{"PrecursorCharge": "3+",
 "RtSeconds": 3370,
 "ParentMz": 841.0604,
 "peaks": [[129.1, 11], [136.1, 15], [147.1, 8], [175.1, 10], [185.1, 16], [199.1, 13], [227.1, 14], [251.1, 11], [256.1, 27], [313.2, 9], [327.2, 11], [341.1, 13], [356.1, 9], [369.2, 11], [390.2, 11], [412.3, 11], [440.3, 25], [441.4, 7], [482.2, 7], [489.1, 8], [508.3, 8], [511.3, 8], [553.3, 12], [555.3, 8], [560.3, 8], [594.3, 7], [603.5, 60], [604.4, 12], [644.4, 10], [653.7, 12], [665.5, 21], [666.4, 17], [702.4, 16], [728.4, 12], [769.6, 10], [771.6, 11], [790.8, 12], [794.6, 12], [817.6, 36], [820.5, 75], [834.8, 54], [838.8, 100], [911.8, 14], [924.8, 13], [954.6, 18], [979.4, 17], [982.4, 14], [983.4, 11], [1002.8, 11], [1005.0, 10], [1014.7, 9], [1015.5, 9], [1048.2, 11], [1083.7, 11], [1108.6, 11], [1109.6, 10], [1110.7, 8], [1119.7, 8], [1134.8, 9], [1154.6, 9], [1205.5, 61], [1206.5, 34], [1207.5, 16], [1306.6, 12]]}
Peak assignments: 129.1: y1-H2O | 147.1: y1 | 185.1: b2 | 256.1: b3 | 369.2: b4 | 390.2: y3 | 412.3: a5 | 440.3: b5 | 441.4: b5+i | 489.1: y4 | 553.3: b6 | 594.3: y10-H2O^2 | 603.5: y10^2 | 834.8: parent-H2O^3 | 979.4: y8 | 1108.6: y9 | 1109.6: y9+i | 1205.5: y10 | 1206.5: y10+i | 1306.6: y11
Best candidate: LAALALASSENSSTPEECEEVNEK
ID confidence: confident, 99%
Modified residues: none
Molecular formula: C103H169N27O44S
Error: +2.2 ppm
Intensity explained: 38%
Bonds covered: 12 of 23
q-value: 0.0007
From protein: Nucleolar protein 56 (Nop56, Q9D6Z1)
Protein positions: 454-477
Taxon: Mus musculus
Order taken from the database: L1-A2, A7-S13, E17-E20, N22-E23

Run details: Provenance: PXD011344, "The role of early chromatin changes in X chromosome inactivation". Sample: Mus musculus. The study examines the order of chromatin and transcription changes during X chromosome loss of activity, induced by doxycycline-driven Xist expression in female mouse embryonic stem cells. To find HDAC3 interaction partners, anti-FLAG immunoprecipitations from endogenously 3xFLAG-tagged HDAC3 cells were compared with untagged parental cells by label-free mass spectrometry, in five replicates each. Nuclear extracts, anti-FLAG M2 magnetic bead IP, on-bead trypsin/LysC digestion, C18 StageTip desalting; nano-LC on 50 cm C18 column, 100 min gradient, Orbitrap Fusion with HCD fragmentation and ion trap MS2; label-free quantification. Conditions of this sample: strain: TX1072 female embryonic stem cell line or derived clone; material: embryonic stem cell nuclear extract; extract: anti-FLAG immunoprecipitation, on-bead digest. Protease for the digest: trypsin. MS/MS on Orbitrap Fusion, fragmentation by HCD. Expect fragment mass errors of up to 0.5 m/z.